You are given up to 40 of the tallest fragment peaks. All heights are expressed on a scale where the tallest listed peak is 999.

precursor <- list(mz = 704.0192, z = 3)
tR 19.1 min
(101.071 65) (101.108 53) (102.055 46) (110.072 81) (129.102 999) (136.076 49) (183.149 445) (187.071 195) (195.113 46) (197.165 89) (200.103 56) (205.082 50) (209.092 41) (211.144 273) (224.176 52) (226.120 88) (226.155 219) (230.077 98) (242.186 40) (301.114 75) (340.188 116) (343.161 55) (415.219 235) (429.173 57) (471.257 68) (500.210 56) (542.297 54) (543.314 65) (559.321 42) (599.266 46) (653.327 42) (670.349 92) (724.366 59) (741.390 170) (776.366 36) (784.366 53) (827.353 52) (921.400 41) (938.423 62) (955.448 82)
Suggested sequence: no reliable match
Observed mass: 2109.036 Da

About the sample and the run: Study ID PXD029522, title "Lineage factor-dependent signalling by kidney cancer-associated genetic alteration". The specimen is from Homo sapiens. The sample: material: cells; health: clear cell renal cell carcinoma; treatment: anti-HIF2A pull-down. Proteins were subjected to digestion with trypsin. Fragmentation was carried out by HCD, with Q Exactive as the instrument.